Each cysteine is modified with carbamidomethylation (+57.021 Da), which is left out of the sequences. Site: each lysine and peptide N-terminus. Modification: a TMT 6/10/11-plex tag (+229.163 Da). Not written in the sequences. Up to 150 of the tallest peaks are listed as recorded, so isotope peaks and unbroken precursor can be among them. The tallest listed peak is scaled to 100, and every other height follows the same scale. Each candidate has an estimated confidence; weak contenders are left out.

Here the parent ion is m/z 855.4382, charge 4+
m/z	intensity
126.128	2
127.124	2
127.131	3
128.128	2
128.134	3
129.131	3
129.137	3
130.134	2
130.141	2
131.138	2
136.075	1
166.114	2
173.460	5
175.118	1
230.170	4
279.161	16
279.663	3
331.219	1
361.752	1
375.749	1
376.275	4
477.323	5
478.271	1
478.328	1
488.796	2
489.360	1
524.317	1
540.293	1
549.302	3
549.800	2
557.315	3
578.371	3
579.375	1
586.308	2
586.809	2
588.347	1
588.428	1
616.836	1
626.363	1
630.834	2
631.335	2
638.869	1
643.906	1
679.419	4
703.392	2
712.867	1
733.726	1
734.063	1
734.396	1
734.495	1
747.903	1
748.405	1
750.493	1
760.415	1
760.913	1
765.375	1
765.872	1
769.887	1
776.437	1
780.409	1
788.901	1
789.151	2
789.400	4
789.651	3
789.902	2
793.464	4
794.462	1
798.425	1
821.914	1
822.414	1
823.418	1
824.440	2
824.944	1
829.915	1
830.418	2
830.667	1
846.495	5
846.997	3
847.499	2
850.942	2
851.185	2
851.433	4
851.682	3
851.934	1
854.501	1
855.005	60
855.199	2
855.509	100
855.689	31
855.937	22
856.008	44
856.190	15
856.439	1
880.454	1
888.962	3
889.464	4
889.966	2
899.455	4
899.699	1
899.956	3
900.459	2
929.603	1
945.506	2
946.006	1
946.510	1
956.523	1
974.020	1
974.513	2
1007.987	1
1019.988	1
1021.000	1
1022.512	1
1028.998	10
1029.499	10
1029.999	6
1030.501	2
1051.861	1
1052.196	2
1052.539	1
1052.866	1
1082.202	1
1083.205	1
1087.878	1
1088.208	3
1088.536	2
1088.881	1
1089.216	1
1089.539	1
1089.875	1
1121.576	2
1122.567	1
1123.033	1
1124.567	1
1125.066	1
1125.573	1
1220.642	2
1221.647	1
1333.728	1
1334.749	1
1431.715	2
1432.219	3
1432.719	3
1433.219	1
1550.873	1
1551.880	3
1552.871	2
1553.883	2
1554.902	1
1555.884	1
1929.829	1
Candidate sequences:
1. KYPEAQTENQEIGWDSEALVDPERR - very high
Elemental formula: C143[13C]8H234N38[15N]2O50
Precursor error: +0.9 ppm
Explained intensity: 22%
Protein match: Protein CFAP144P1 (CFAP144P1, Q6ZVS7)
Protein's organism: Homo sapiens
Peaks accounted for: 126.128 reporter, 127.124 reporter, 127.131 reporter, 128.128 reporter, 128.134 reporter, 129.131 reporter, 129.137 reporter, 130.134 reporter, 130.141 reporter, 131.138 reporter, 136.075 imm(Y), 166.114 y2^2+, 175.118 y1, 230.170 cleaved tag, 279.161 y4^2+, 279.663 y4^2+ iso1, 331.219 y2, 375.749 b2^2+, 478.271 y8^2+, 488.796 b4^2+, 524.317 b5^2+, 540.293 y4-NH3, 557.315 y4, 586.308 y10^2+, 586.809 y10^2+ iso1, 588.347 b6^2+, 638.869 b7^2+, 703.392 b8^2+, 750.493 b2, 760.415 b9^2+, 760.913 b9^2+ iso1, 765.375 y13^2+, 765.872 y13^2+ iso1, 821.914 y14^2+, 822.414 y14^2+ iso1, 824.440 b10^2+, 824.944 b10^2+ iso1, 850.942 prec-H2O^4+, 851.185 prec-NH3^4+, 851.433 prec-NH3^4+ iso1, 851.682 prec-NH3^4+ iso2, 851.934 prec-NH3^4+ iso3, 880.454 b11-NH3^2+, 888.962 b11^2+, 889.464 b11^2+ iso1, 889.966 b11^2+ iso2, 945.506 b12^2+, 946.006 b12^2+ iso1, 946.510 b12^2+ iso2, 974.020 b13^2+, 974.513 b13^2+ iso1, 1082.202 b24^3+, 1124.567 b15^2+, 1125.066 b15^2+ iso1, 1125.573 b15^2+ iso2, 1431.715 b21^2+, 1432.219 b21^2+ iso1, 1432.719 b21^2+ iso2, 1433.219 b21^2+ iso3

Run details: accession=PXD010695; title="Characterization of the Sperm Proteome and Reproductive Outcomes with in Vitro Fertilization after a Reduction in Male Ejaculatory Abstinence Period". Sample species: Homo sapiens. Conditions of this sample: material: sperm from semen; clinical group: normal. The peptides come from proteins digested with trypsin. Instrument: Orbitrap Fusion (fragmentation by HCD).